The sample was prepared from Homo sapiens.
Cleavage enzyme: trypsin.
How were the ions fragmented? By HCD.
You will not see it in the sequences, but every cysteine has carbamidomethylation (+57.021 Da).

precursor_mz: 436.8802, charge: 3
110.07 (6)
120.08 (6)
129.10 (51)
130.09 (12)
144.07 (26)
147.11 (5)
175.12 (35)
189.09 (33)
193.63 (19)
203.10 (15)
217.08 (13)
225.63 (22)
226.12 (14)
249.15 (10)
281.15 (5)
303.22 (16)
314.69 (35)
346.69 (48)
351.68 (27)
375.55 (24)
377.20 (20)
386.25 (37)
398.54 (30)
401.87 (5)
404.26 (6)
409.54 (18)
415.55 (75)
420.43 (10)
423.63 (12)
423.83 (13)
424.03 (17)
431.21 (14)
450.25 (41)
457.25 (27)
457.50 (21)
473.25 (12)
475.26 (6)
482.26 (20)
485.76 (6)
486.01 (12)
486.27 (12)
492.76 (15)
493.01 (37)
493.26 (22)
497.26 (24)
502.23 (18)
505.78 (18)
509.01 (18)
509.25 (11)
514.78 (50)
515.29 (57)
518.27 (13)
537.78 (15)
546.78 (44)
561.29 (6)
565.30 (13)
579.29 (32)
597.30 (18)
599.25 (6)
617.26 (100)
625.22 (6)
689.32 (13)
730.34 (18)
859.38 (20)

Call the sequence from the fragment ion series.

Precursor neutral mass is 1307.619 Da (m/z 436.8802, charge state 3+).

y ions: C-terminus first, starting mass water plus a proton (19.018):
y1 175.12: +156.10 = R
y2 303.22: +128.10 = K
y3 450.25: +147.03 = M(+15.99)
y4 579.29: +129.04 = E
From the last y ion up to MH+: 729.34 = a gap (residues unknown)

b series (read from the N-terminus; start 1.007, a proton):
b2 217.08: +216.07 = a gap consistent with D + T, or E + S
b4 502.23: +285.15 = a gap consistent with E + R, or V + W
b5 617.26: +115.03 = D
b6 730.34: +113.08 = L/I
b7 859.38: +129.04 = E
Gap between the last b ion and the whole peptide (MH+, less water): 431.24 = a gap (residues unknown)

Putting the steps together: (216.07 Da)(285.15 Da)DLEM[Oxidation]KR. This is not a full sequence. L stands for leucine or isoleucine, which have the same mass.

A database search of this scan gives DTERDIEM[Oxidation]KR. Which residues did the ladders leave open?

DT weighs 216.075, for the gap of 216.07.
ER weighs 285.144, for the gap of 285.15.
Peptide mass: 1307.614 Da (calculated).

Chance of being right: 99%
Matched peaks: {"175.12": "y(1)", "303.22": "y(2)", "450.25": "y(3)", "225.63": "y(3)^2", "579.29": "y(4)", "346.69": "y(5)^2", "482.26": "y(7)^2", "546.78": "y(8)^2", "597.30": "y(9)^2", "398.54": "y(9)^3", "217.08": "b(2)", "502.23": "b(4)", "617.26": "b(5)", "730.34": "b(6)", "859.38": "b(7)", "386.25": "y(3)-CH4SO", "193.63": "y(3)-CH4SO^2", "515.29": "y(4)-CH4SO", "561.29": "y(4)-H2O", "281.15": "y(4)-H2O^2", "314.69": "y(5)-CH4SO^2", "473.25": "y(7)-H2O^2", "514.78": "y(8)-CH4SO^2", "537.78": "y(8)-H2O^2", "565.30": "y(9)-CH4SO^2", "599.25": "b(5)-H2O", "189.09": "a(2)", "415.55": "precursor-CH4SO^3", "518.27": "IEM[Oxidation]K internal"}